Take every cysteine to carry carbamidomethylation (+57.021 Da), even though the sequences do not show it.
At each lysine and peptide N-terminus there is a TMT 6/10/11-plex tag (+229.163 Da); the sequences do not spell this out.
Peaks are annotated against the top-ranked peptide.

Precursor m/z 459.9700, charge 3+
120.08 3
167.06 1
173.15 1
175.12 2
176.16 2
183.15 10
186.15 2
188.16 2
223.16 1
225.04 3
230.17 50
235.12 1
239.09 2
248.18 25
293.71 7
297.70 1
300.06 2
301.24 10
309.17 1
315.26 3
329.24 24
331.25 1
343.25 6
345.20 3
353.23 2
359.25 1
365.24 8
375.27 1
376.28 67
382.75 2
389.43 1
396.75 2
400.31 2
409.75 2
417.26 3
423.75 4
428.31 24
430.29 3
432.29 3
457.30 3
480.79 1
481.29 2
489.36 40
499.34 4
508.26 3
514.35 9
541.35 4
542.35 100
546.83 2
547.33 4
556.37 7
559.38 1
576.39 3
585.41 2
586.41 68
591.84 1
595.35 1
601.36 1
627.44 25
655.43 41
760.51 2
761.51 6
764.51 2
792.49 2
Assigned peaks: y1 = 376.28; y2 = 489.36; y3 = 586.41; y3++ = 293.71; b1 = 329.24; b2 = 428.31; b3 = 542.35; b4 = 655.43; b5 = 792.49; b5++ = 396.75; y1-NH3 = 359.25; a1 = 301.24; a2 = 400.31; a3 = 514.35; a4 = 627.44; internal HP = 235.12; cleaved tag = 230.17
Putative peptide: VVNLHPLK 0.99
PTMs: only the fixed ones; Molecular formula: C59[13C]8H114N14[15N]2O14; Theoretical neutral mass: 1376.8910 Da; Cleavages seen: 7 of 7; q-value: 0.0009; Protein's organism: Homo sapiens; Observed mass: 1376.888 Da; Residues whose order the peaks leave open: none

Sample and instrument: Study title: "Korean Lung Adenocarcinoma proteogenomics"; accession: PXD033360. Material from Homo sapiens was analysed. Experimental condition: material: lung tissue; clinical group: never-smoker lung adenocarcinoma without EGFR or ALK alteration; extract: tryptic peptides, high-pH reversed-phase fraction, global proteome; fraction: 2. Enzyme used for proteolysis: trypsin. Which instrument and fragmentation? Q Exactive and HCD.